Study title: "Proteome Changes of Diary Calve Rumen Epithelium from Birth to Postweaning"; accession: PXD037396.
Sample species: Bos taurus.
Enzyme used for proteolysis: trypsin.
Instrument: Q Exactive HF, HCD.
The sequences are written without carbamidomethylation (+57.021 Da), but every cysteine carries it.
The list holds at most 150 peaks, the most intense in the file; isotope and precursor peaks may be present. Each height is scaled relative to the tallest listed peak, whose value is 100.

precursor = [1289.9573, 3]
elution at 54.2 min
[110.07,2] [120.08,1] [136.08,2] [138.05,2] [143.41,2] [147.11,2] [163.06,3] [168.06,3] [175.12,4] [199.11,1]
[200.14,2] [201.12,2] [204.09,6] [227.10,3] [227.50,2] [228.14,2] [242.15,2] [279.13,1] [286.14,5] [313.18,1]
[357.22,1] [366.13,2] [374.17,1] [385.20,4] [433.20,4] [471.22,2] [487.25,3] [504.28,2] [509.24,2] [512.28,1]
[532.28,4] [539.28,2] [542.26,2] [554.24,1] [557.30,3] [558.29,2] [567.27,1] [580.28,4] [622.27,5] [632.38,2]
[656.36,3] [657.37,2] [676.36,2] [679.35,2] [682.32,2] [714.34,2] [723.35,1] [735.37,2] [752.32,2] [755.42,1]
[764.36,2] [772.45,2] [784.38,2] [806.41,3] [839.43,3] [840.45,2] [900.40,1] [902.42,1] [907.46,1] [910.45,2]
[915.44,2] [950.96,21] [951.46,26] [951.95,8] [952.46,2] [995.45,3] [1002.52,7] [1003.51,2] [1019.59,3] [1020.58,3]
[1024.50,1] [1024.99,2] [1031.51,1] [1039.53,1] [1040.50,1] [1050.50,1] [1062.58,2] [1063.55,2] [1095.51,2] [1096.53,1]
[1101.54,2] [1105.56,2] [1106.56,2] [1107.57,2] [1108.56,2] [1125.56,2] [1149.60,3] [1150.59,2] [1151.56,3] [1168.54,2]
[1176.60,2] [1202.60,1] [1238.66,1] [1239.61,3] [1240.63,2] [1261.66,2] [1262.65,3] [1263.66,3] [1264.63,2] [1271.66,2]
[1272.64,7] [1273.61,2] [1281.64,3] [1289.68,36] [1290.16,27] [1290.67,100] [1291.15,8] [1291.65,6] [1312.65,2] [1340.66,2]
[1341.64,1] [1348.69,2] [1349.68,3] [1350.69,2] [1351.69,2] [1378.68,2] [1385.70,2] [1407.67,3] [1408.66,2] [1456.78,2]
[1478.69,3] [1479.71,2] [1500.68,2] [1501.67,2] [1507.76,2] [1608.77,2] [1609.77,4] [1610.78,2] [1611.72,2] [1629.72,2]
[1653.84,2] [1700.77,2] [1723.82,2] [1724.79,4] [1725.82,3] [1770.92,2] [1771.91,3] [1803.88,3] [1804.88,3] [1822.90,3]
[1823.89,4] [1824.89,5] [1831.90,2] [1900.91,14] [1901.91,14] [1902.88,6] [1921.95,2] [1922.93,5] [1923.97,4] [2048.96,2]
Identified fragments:
175.12	y1
676.36	y6
839.43	y7
910.45	y8
1039.53	y9
1168.54	y10
1239.61	y11
1340.66	y12
1500.68	y13
1629.72	y14
1700.77	y15
915.44	b8
1125.56	b10
1238.66	b11
1456.78	b13
1770.92	b16
1264.63	b23^2+
557.30	y5-H2O
558.29	y5-NH3
1611.72	y14-H2O
995.45	b9-NH3
1108.56	b10-NH3
1341.64	b25-H2O^2+
120.08	imm(F)
136.08	imm(Y)
1771.91	b16 M+1
Plausible peptides:
1) AMAEINERPIIFALSNPTAQAECTAEEAYTLTEGR, probability 90%
Formula: C165H263N45O58S2; Calculated monoisotopic mass: 3866.8455 Da; Mass error: +1.2 ppm; Matched intensity: 9%; Cleavages seen: 16 of 34; Residues whose order the peaks leave open: A1-R8, P9-I10, F12-A13, L14-N16, P17-Q20, T30-G34